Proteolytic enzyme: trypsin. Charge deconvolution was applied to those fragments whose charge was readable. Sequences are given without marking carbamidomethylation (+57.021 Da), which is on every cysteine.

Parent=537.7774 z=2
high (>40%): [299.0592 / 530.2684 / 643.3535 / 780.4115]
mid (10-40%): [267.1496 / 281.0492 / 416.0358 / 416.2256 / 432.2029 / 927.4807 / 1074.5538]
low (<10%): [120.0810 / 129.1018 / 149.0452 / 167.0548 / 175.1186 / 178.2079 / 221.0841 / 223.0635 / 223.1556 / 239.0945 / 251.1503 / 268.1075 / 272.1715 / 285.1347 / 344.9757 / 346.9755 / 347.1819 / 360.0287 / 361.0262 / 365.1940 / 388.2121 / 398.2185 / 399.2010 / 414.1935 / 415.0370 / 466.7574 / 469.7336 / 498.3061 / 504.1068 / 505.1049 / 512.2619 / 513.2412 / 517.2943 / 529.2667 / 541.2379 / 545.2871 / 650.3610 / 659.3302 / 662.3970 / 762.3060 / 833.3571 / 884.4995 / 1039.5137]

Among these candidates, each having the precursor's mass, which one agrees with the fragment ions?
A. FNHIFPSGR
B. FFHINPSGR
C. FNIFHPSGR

The answer is B, FFHINPSGR.

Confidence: 0.99
Peak labels: 120.0810: immonium F; 175.1186: y1; 223.1556: int HI-CO; 251.1503: int HI; 267.1496: a2; 285.1347: int FH; 365.1940: int HIN; 398.2185: y4-H2O; 399.2010: y4-NH3; 414.1935: b3-H2O; 416.2256: y4; 432.2029: b3; 512.2619: y5-H2O; 513.2412: y5-NH3; 517.2943: a4; 529.2667: p-NH3++; 530.2684: y5; 545.2871: b4; 643.3535: y6; 659.3302: b5; 780.4115: y7; 927.4807: y8; 1074.5538: p